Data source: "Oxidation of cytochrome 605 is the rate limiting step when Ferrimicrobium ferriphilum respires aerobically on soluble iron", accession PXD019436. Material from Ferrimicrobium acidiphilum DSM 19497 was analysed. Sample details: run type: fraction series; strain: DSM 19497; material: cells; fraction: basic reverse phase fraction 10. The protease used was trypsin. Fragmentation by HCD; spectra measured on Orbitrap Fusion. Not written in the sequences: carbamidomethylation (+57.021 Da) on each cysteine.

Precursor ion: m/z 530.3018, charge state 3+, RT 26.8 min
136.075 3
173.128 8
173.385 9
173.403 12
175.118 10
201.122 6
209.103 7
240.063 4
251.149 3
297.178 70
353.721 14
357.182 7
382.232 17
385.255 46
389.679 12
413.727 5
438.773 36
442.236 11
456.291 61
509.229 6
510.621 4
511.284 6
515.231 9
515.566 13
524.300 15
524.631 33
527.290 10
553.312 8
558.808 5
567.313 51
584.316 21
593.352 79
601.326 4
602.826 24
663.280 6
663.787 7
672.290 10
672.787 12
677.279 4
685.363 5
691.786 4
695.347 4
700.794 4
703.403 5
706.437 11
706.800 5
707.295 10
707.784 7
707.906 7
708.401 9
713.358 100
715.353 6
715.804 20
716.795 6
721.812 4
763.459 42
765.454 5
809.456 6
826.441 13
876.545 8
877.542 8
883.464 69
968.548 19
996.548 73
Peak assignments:
175.118: y1
385.255: y3
456.291: y4
593.352: y5
297.178: y5²⁺
706.437: y6
353.721: y6²⁺
763.459: y7
382.232: y7²⁺
876.545: y8
438.773: y8²⁺
527.290: b5
584.316: b6
713.358: b7
357.182: b7²⁺
826.441: b8
413.727: b8²⁺
883.464: b9
442.236: b9²⁺
996.548: b10
567.313: b11²⁺
602.826: b12²⁺
558.808: y11-NH3²⁺
695.347: b7-H2O
685.363: a7
968.548: a10
524.300: precursor-H2O³⁺
524.631: precursor-NH3³⁺
209.103: int(HA)
251.149: int(LH)
877.542: y8 M+1
Ranking:
  RALDAGELGLHAPIR (99%)
Modifications: none; Theoretical neutral mass: 1587.8845 Da; Explained intensity: 79%; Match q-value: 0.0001; Neutral mass: 1587.884 Da; Residues the ladder does not order: R1-A5, P13-I14